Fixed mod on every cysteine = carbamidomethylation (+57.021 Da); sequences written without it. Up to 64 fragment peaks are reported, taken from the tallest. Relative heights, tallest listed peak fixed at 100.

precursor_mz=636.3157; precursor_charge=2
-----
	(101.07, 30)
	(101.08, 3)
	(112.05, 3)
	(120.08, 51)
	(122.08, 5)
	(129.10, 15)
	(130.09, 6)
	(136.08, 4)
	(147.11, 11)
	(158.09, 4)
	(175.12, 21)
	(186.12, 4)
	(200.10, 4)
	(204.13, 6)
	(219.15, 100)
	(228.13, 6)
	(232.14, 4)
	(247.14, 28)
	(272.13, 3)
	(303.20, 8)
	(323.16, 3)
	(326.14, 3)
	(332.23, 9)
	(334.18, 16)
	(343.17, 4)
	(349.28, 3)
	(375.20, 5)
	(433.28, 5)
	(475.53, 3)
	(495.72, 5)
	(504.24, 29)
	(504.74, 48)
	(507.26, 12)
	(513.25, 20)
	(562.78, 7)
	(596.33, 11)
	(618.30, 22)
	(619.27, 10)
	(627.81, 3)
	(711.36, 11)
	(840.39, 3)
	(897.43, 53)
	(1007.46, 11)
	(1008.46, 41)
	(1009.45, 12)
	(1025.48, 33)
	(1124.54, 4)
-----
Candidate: FVQGEDYTGKK, near certain
Elemental formula: C57H86N14O19
Mass error: -2.0 ppm
Matched intensity: 78%
Bond coverage: 9 of 10
Protein match: Flavin-containing monooxygenase (MARPO_0122s0026, A0A2R6W9R8)
Residues: 328-338
Protein's organism: Marchantia polymorpha
Measured neutral mass: 1270.617 Da
Order taken from the database: G9-K10
Assigned peaks: a(2) at 219.15 | y(8) at 897.43 | imm F at 120.08 | y(9)-NH3²⁺ at 504.74 | y(9)-NH3 at 1008.46 | y(9) at 1025.48 | imm Q at 101.07 | y(9)-H2O²⁺ at 504.24 | b(2) at 247.14 | y(9)²⁺ at 513.25 | y(1)-H2O at 129.10 | y(6) at 711.36 | y(5) at 596.33 | y(1) at 147.11 | y(9)-H2O at 1007.46 | y(3) at 332.23 | y(10)²⁺ at 562.78 | internal VQ at 228.13 | y(1)-NH3 at 130.09 | b(3) at 375.20 | y(4) at 433.28 | imm Y at 136.08 | internal GK at 186.12 | y(10) at 1124.54 | p-NH3²⁺ at 627.81 | y(7) at 840.39

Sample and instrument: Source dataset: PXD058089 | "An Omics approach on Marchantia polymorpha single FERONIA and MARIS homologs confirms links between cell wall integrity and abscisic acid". Sample species: Marchantia polymorpha. Experimental condition: run type: fraction series; material: thallus with rhizoids; pooled conditions: Tak-1, Tak-2, Mpfer-1, Mpmri-1; extract: strong cation exchange fractionation; fraction: SCX fraction 6. Peptides were produced with trypsin as the protease. The instrument in this experiment was Q Exactive Plus; ions were fragmented by HCD.